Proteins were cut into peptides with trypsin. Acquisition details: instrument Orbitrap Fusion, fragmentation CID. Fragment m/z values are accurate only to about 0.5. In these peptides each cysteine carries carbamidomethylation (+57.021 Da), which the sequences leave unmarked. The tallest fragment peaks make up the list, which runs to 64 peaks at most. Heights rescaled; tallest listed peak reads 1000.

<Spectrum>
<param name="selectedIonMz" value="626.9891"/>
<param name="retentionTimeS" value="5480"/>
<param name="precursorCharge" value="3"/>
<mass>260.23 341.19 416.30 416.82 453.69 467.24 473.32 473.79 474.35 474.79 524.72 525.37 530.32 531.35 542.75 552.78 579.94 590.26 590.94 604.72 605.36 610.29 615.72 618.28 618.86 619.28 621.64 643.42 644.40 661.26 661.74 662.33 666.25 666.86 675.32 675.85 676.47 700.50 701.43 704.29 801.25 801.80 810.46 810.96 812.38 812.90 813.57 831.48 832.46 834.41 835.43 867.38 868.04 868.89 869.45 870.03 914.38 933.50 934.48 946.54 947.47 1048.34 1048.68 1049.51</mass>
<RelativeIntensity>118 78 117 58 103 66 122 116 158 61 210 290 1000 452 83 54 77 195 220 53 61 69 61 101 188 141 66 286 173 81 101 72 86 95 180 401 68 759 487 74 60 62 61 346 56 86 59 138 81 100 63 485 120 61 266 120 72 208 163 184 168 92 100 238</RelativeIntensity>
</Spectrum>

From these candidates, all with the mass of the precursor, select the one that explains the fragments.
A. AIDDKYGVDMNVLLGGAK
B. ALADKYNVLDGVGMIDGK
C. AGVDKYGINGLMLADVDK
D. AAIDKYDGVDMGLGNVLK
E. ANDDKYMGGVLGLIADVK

Choice D (AAIDKYDGVDMGLGNVLK). b and y ions matched in the spectrum: 3 for A, 4 for B, 3 for C, 23 for D and 2 for E.

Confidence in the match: almost certain
Annotated peaks:
530.32  y5
700.50  y7
867.38  b17++
531.35  y5 isotope
643.42  y6
524.72  b10++
933.50  b9
590.26  b11++
618.86  b12++
946.54  y9
675.32  b13++
831.48  y8
473.32  y4
260.23  y2
416.30  y8++
473.79  y9++
834.41  b8
812.90  y15++
832.46  y8 isotope
341.19  y3-H2O
467.24  b9++
835.43  b8 isotope
810.46  b16++
813.57  y8-H2O